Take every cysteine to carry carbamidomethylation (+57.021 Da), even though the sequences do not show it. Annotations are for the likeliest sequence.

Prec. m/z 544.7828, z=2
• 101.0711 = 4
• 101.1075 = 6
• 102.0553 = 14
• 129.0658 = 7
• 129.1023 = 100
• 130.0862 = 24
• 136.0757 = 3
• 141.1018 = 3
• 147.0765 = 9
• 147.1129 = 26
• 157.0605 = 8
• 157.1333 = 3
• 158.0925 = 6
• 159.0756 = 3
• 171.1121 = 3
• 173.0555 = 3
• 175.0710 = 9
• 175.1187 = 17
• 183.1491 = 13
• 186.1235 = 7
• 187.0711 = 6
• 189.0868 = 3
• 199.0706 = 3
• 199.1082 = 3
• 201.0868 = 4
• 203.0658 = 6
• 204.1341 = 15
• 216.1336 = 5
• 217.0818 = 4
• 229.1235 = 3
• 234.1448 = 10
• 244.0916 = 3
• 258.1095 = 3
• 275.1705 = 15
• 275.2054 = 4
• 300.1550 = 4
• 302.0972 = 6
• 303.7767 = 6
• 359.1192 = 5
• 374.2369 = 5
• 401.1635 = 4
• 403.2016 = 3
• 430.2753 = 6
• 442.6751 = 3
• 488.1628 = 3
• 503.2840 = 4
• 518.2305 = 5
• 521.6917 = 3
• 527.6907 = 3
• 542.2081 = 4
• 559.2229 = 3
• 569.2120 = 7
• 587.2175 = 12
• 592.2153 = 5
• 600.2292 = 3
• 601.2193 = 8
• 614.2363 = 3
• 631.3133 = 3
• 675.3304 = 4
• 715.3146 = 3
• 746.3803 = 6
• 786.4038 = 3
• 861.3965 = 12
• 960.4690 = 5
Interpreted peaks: 129.1023 (y1-H2O), 147.1129 (y1), 130.0862 (y1-NH3), 275.1705 (y3), 204.1341 (y2), 102.0553 (immonium E), 861.3965 (y9), 186.1235 (y2-H2O), 101.1075 (a1), 302.0972 (internal EGD), 960.4690 (y10), 359.1192 (internal GEGD), 374.2369 (y4), 300.1550 (internal EVA), 503.2840 (y5), 675.3304 (y7), 401.1635 (internal GDEV), 715.3146 (b7), 244.0916 (internal GEG)
Candidate peptides:
1) KVGEGDEVAGK (99%)
PTMs: none
Chemical formula: C45H77N13O18
Calculated mass: 1087.5510 Da
Mass error: +0.1 ppm
Intensity explained: 53%
Bond coverage: 8 of 10
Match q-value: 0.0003
Protein's organism: Drosophila melanogaster
Stretches of unproven order: G3-E4, G5-D6

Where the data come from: Taxonomy: Drosophila melanogaster. The proteins had been digested by trypsin. Tandem mass spectra were obtained on Q Exactive by means of HCD fragmentation.